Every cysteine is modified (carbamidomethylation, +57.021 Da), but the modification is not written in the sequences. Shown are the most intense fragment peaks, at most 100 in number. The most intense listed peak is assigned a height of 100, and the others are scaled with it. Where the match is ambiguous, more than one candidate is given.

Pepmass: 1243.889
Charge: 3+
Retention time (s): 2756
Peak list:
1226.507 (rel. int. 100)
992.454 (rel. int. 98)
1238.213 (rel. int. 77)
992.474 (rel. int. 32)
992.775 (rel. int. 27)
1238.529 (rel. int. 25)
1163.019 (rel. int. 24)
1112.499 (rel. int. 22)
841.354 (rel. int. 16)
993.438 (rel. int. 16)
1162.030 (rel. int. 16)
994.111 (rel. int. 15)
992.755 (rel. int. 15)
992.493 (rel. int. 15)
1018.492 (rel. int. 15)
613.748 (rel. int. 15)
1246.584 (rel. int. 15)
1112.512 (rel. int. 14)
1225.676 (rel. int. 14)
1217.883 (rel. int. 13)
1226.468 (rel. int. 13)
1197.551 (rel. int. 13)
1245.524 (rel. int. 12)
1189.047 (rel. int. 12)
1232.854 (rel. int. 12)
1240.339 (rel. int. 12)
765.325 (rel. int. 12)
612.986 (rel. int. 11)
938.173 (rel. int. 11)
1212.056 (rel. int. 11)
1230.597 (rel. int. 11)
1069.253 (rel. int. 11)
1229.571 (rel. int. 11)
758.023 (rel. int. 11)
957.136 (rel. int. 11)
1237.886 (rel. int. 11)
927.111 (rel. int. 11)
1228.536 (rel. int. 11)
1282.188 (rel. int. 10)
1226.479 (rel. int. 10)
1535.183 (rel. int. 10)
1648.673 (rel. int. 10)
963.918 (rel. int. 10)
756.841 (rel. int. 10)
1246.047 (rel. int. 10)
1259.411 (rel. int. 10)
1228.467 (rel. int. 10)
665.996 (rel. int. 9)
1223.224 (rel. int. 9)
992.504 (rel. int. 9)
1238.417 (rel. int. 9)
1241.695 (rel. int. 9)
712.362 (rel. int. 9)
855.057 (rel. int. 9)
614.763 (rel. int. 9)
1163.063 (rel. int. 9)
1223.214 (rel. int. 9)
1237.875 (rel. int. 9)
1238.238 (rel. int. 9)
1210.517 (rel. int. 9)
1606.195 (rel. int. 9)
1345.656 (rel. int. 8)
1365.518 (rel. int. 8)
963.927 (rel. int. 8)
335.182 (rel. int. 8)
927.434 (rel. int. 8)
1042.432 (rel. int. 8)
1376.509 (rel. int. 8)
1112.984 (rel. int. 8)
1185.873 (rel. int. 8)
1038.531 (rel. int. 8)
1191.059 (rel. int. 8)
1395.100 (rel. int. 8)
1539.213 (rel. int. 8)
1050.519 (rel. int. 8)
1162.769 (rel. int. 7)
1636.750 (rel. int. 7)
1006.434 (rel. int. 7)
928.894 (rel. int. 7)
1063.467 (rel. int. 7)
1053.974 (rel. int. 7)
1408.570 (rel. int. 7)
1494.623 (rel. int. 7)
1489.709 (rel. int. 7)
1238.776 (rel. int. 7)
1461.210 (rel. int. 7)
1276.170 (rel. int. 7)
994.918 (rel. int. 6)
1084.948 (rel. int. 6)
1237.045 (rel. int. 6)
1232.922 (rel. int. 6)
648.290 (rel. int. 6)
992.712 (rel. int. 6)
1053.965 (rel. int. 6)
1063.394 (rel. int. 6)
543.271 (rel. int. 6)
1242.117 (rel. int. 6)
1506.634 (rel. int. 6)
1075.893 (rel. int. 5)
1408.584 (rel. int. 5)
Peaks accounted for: none
Leading candidate: not identified
Measured neutral mass: 3728.645 Da

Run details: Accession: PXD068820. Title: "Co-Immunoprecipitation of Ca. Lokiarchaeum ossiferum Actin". Sample from Candidatus Lokiarchaeum ossiferum. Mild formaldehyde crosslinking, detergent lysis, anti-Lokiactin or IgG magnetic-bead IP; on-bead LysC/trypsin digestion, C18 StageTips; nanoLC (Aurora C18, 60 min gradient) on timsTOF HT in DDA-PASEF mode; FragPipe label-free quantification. Experimental condition: material: formaldehyde-crosslinked cell lysate; treatment: anti-Lokiactin antibody pull-down; extract: immunoprecipitation, on-bead digest. Digestion was done with trypsin. Instrument used: timsTOF HT.